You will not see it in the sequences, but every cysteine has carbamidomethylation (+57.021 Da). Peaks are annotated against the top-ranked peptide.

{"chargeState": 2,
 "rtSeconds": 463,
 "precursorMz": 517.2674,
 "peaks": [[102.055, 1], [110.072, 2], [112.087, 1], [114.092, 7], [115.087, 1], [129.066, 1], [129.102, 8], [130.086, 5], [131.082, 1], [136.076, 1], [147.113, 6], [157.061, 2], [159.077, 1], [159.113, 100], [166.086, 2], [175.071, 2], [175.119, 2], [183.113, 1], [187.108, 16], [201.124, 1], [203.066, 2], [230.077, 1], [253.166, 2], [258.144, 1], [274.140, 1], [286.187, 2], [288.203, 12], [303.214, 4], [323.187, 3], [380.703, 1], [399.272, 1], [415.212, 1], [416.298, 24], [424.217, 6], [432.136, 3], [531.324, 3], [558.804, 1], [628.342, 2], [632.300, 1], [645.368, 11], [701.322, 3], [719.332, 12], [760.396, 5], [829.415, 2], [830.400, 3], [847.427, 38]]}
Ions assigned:
- 159.11: a2
- 847.43: y7
- 416.30: y3
- 187.11: b2
- 645.37: y5
- 129.10: y1-H2O
- 147.11: y1
- 424.22: y7 2+
- 760.40: y6
- 130.09: y1-NH3
- 303.21: y2
- 432.14: int. SDND
- 323.19: y5 2+
- 830.40: y7-NH3
- 531.32: y4
- 203.07: int. SD
- 628.34: y5-NH3
- 829.42: y7-H2O
- 175.07: int. SD-CO
- 286.19: y2-NH3
- 230.08: int. DN
- 399.27: y3-NH3
- 380.70: y6 2+
- 415.21: y7-H2O 2+
- 274.14: b3
- 112.09: immonium R-NH3
Candidate sequences:
1. SVSDNDIRK [99%]
Theoretical neutral mass: 1032.5200 Da | Error: +0.3 ppm | Species: Mus musculus | Measured neutral mass: 1032.520 Da | Order not fixed by the main ion series: S1-V2

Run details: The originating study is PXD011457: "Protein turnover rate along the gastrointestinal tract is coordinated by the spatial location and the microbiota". The sample material stems from Mus musculus. The sample: treatment: germ-free. The peptides result from digestion with trypsin. Fragmentation mode: HCD.